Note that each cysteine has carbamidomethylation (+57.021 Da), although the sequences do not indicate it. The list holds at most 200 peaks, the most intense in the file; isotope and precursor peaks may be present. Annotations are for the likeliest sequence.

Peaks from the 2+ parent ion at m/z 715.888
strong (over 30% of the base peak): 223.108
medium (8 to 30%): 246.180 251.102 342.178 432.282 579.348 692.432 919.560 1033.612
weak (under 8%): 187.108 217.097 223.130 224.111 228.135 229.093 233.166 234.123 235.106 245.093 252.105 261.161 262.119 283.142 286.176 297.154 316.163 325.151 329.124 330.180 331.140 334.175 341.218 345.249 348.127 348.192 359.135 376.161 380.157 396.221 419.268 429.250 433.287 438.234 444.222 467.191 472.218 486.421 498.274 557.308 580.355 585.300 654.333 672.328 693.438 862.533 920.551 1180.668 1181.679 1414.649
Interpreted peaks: internal-SV = 187.108; internal-FS-H2O = 217.097; a2 = 223.108; a2+i = 224.111; internal-GGI = 228.135; internal-NGG = 229.093; internal-IF-CO = 233.166; internal-FN-CO = 234.123; internal-FS = 235.106; y2 = 246.180; b2 = 251.102; b2+i = 252.105; internal-IF = 261.161; internal-FN = 262.119; internal-SVV = 286.176; internal-FSV-H2O = 316.163; internal-IFS-H2O = 330.180; internal-FSV = 334.175; internal-GGII = 341.218; internal-NGGI = 342.178; y3 = 345.249; internal-IFS = 348.192; internal-FNGG = 376.161; b3-H2O = 380.157; y4 = 432.282; y4+i = 433.287; y5 = 579.348; y5+i = 580.355; y6 = 692.432; y6+i = 693.438; y8 = 862.533; y9 = 919.560; y11 = 1180.668; y11+i = 1181.679
Top hit: SYFNGGIIFSVVK
Match probability: 0.99
Modifications: none
Chemical formula: C69H103N15O18
Bonds covered: 8 of 12
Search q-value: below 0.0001
Measured neutral mass: 1429.761 Da

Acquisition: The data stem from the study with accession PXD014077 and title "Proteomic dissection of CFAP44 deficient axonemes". The sample derives from Leishmania mexicana MHOM/GT/2001/U1103. The study asks how loss of the axonemal protein CFAP44 changes the protein composition of the Leishmania mexicana flagellar axoneme. Flagellar skeletons were purified from CFAP44 knockout promastigotes and the parental Cas9 T7 line and compared by label-free quantitative proteomics. Conditions of this sample: strain: MHOM/GT/2001/U1103 Cas9 T7; material: flagellar skeletons (axonemes) of promastigotes; genotype: parental (Cas9 T7); extract: detergent- and salt-insoluble flagellar skeleton fraction. Digestion enzyme: trypsin. Note that the data were acquired on Q Exactive with HCD fragmentation.